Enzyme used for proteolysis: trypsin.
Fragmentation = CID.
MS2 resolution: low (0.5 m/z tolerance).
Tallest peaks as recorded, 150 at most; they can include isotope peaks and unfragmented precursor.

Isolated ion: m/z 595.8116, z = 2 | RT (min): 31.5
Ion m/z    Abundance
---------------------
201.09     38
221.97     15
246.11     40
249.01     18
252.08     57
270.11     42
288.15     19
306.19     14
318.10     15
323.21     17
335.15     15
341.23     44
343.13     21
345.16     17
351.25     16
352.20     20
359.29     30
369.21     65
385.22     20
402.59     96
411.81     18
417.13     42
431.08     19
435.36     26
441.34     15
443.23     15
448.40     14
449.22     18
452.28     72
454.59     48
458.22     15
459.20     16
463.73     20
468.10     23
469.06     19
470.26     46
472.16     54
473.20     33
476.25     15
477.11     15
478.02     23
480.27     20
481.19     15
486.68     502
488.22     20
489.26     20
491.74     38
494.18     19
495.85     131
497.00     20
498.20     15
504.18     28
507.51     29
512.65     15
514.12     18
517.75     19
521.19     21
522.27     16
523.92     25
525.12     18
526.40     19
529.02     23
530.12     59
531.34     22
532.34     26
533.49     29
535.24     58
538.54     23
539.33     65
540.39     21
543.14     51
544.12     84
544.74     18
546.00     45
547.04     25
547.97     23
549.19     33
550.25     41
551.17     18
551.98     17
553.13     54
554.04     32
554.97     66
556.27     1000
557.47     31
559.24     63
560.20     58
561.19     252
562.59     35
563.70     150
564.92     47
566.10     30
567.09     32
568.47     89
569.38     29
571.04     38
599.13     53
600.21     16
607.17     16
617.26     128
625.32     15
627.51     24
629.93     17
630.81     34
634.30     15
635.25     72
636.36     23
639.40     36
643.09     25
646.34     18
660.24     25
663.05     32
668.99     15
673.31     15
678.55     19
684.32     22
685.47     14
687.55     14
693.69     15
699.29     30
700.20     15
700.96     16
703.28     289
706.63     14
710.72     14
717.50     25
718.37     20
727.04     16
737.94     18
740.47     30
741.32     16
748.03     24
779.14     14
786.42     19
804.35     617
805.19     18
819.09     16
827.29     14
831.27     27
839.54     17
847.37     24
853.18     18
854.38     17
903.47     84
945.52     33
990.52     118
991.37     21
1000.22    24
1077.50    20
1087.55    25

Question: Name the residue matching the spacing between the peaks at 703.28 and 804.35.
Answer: Difference 101.07, in line with threonine (T) (residue mass 101.05).

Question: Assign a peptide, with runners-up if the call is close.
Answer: LSSVTM(ox)PNVAR
Chance of being right: 0.99
Runners-up: none

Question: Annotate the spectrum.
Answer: 201.09 -> b2, 246.11 -> y2, 270.11 -> b3-H2O, 369.21 -> b4-H2O, 402.59 -> y7++, 470.26 -> b5-H2O, 486.68 -> y9-H2O++, 495.85 -> y9++, 556.27 -> y5, 557.47 -> y5 13C, 617.26 -> b6-H2O, 635.25 -> b6, 636.36 -> b6 13C, 703.28 -> y6, 804.35 -> y7, 805.19 -> y7 13C, 903.47 -> y8, 945.52 -> b9, 990.52 -> y9, 991.37 -> y9 13C, 1077.50 -> y10

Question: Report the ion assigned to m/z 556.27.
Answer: m/z 556.27, ion y5, the last 5 residues (PNVAR), charge 1+.